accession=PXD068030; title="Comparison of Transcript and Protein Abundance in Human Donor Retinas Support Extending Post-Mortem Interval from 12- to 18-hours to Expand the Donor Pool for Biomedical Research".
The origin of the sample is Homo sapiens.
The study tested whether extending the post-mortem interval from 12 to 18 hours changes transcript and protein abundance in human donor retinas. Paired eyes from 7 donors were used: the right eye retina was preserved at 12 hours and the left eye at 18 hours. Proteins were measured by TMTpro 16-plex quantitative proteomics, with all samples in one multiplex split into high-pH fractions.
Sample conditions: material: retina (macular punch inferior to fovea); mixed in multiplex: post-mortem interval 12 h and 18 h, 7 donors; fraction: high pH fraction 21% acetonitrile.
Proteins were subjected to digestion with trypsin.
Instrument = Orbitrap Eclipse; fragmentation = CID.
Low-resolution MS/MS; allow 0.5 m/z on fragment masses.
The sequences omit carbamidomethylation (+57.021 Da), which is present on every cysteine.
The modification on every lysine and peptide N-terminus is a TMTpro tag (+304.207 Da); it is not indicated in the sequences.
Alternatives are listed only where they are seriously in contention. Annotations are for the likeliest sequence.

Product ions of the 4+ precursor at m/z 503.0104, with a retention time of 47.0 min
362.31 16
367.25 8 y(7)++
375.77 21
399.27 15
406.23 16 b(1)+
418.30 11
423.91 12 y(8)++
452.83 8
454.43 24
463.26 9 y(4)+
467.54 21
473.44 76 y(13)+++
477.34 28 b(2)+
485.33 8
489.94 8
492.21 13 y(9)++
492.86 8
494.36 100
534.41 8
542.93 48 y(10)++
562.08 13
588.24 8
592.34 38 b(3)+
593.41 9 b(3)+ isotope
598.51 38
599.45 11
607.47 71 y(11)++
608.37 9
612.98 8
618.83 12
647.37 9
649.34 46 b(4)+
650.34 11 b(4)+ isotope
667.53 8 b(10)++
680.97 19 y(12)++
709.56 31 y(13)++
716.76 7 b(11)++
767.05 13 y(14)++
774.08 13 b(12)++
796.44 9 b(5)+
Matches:
- TADGFETHLGVNHLGH	0.99
Modified residues: only the fixed ones
Calculated monoisotopic mass: 2008.0087 Da
Taxon: Homo sapiens
Termini: one end was not made by the enzyme